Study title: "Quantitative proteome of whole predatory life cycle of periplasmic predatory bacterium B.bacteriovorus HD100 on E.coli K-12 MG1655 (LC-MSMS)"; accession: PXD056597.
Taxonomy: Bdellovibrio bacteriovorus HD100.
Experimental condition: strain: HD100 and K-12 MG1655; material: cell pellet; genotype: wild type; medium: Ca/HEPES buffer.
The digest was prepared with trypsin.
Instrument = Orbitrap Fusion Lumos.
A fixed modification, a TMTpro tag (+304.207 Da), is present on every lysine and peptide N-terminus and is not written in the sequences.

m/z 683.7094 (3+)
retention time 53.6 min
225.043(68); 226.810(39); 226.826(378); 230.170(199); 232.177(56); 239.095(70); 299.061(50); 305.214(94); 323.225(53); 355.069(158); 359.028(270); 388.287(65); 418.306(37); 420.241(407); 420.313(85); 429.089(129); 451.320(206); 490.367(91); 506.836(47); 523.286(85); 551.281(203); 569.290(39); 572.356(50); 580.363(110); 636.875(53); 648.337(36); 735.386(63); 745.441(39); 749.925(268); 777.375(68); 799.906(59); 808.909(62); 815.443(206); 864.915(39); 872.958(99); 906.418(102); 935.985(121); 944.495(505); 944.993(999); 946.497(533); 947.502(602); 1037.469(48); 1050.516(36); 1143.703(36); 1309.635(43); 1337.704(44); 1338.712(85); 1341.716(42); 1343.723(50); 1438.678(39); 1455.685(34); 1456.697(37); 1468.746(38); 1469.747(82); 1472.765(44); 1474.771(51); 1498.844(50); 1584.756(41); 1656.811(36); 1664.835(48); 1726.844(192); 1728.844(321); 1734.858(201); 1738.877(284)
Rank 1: DMPEEMKEK, probability 0.99
Modified residues: only the fixed ones
Molecular formula: C70[13C]21H152N14[15N]6O27S2
Calculated monoisotopic mass: 2048.1104 Da
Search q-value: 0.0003
Precursor neutral mass: 2048.106 Da
Order not fixed by the main ion series: none
Peak identities: 451.320 y1 | 580.363 y2 | 506.836 y3(2+) | 1143.703 y4 | 572.356 y4(2+) | 636.875 y5(2+) | 1498.844 y7 | 749.925 y7(2+) | 815.443 y8(2+) | 420.241 b1 | 551.281 b2 | 648.337 b3 | 777.375 b4 | 906.418 b5 | 1037.469 b6 | 735.386 b7(2+) | 799.906 b8(2+) | 523.286 a2 | 305.214 intact tag